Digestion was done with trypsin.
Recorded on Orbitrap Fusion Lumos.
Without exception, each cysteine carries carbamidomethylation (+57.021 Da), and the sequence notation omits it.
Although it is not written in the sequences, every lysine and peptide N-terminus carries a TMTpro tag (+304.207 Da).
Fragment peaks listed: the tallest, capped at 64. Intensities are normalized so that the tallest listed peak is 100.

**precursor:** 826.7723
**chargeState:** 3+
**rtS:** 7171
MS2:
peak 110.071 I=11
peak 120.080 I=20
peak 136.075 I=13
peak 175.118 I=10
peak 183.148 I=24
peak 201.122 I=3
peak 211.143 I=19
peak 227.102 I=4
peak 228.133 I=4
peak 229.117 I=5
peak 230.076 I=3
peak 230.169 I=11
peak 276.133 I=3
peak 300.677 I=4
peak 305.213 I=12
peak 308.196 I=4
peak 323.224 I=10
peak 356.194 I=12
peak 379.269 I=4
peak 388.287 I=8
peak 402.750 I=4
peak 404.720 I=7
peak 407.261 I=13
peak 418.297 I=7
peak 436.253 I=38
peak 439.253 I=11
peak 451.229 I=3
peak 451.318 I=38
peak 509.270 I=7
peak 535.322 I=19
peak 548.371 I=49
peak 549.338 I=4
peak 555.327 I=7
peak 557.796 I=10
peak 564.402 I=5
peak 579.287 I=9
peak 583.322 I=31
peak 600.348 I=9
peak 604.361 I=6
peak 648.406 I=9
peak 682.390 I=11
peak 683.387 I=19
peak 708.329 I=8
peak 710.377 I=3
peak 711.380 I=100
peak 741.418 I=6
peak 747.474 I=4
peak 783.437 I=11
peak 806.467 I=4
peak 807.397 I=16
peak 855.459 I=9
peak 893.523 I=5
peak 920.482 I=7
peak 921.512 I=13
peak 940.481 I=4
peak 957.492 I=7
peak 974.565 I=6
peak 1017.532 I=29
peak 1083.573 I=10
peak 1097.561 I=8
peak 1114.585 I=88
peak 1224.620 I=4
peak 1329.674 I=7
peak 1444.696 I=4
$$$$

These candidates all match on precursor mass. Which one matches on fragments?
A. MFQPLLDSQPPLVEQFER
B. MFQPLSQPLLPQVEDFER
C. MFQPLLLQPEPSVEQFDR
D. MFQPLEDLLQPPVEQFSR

MFQPLLDSQPPLVEQFER, candidate A.

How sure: 99%
Labelled peaks: imm. F at 120.080, y(1) at 175.118, internal-PL-28 at 183.148, internal-LD-28 at 201.122, internal-PL at 211.143, internal-LD at 229.117, internal-FQ at 276.133, tag ion at 305.213, internal-PPL at 308.196, internal-PPLV at 407.261, b(1) at 436.253, internal-PLLD at 439.253, y(3) at 451.229, y(8)^2 at 509.270, a(2) at 555.327, y(9)^2 at 557.796, y(4) at 579.287, b(2) at 583.322, a(3) at 683.387, y(5) at 708.329, b(3) at 711.380, y(6) at 807.397, a(5) at 893.523, y(7) at 920.482, b(5) at 921.512, y(8) at 1017.532, y(9)-17 at 1097.561, y(9) at 1114.585, y(11) at 1329.674, y(12) at 1444.696